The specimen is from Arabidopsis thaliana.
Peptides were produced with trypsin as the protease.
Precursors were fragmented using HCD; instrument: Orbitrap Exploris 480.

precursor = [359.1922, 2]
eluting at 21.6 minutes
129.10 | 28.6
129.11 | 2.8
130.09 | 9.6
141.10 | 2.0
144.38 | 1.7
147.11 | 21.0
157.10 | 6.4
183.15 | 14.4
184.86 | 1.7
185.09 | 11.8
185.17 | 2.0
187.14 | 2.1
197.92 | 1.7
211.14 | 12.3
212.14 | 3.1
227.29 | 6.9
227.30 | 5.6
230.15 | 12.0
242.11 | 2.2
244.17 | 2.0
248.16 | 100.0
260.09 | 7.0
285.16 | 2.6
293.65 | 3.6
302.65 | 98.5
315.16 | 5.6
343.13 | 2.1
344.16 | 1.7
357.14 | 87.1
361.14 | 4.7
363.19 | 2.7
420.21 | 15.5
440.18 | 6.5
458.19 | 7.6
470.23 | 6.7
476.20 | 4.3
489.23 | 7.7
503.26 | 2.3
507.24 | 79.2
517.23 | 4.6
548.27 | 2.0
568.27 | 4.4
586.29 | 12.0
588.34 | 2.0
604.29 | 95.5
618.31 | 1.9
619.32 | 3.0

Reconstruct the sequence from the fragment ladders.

The precursor at m/z 359.1922 with charge 2+ has a neutral mass of 716.370 Da.

y series read C-terminus first; origin at water plus a proton (19.018):
y1 147.11: +128.09 = K
y2 248.16: +101.05 = T
y3 363.19: +115.03 = D
y4 420.21: +57.02 = G
y5 507.24: +87.03 = S
y6 604.29: +97.05 = P
Step from the final y ion to the whole peptide (MH+): 113.09 = L/I

b fragments, read from the N-terminus, starting with one proton (1.007):
b2 211.14: +210.13 = a mass that would fit L/I + P
b? 470.23: +259.09 = a mass that would fit M + Q
Going from the last b ion to the whole peptide (MH+ minus water): 229.14 = a mass that would fit K + T

Sequence matched: LPSGDTK (theoretical mass 716.370 Da). The steps do not tell L from I, so the letters chosen there are not shown by the ladders.

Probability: 0.99
Peak identities:
- 147.11: y1
- 248.16: y2
- 363.19: y3
- 420.21: y4
- 507.24: y5
- 604.29: y6
- 302.65: y6^2
- 211.14: b2
- 470.23: b5
- 129.10: y1-18
- 130.09: y1-17
- 230.15: y2-18
- 489.23: y5-18
- 586.29: y6-18
- 293.65: y6-18^2
- 183.15: a2
- 157.10: int(PS-28)
- 185.09: int(PS)
- 242.11: int(PSG)
- 260.09: int(SGD)
- 357.14: int(PSGD)
- 361.14: int(SGDT)
- 458.19: int(PSGDT)